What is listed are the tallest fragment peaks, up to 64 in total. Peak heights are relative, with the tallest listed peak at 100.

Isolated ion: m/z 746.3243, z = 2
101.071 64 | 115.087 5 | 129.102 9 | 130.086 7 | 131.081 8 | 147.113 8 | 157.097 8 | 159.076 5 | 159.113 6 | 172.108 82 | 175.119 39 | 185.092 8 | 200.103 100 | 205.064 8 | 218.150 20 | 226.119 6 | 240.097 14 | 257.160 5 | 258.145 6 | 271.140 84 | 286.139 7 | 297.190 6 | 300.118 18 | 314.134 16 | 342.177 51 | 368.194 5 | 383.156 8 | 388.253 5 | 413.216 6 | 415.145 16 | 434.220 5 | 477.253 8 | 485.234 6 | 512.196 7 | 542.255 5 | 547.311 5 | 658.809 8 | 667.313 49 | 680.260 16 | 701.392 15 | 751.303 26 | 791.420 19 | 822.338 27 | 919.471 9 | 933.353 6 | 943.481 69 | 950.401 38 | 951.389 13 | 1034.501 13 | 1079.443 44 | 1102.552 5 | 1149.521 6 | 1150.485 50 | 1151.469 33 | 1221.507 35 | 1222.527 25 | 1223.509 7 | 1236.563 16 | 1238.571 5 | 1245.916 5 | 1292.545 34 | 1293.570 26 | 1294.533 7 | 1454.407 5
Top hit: (+57.02)-AAAAAEQAAC(+57.02)ETDR
Probability correct: 0.75
Measured neutral mass: 1490.634 Da
Marked peaks:
- a1, 101.07
- a2, 172.11
- y1, 175.12
- b2, 200.10
- b3, 271.14
- b4, 342.18
- b5, 413.22
- b6, 542.26
- y5, 680.26
- y6, 751.30
- y7, 822.34
- y8, 950.40
- y9, 1079.44
- y10, 1150.49
- y11, 1221.51
- y12, 1292.55

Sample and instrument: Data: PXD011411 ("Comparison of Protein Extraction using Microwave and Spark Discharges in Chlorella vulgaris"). organism=Chlorella vulgaris. The study compares protein extraction from the green alga Chlorella vulgaris by classical microwave treatment and by a self-developed spark discharge (plasma), and looks at protein modifications to judge which method is gentler. Proteins were recovered from the supernatant and the pellet, processed either directly after treatment or after 2 h incubation on ice. Conditions of this sample: material: whole cells; treatment: spark discharge; extract: pellet; time: directly processed. The digestion used trypsin. Precursors were fragmented using HCD; instrument: Q Exactive.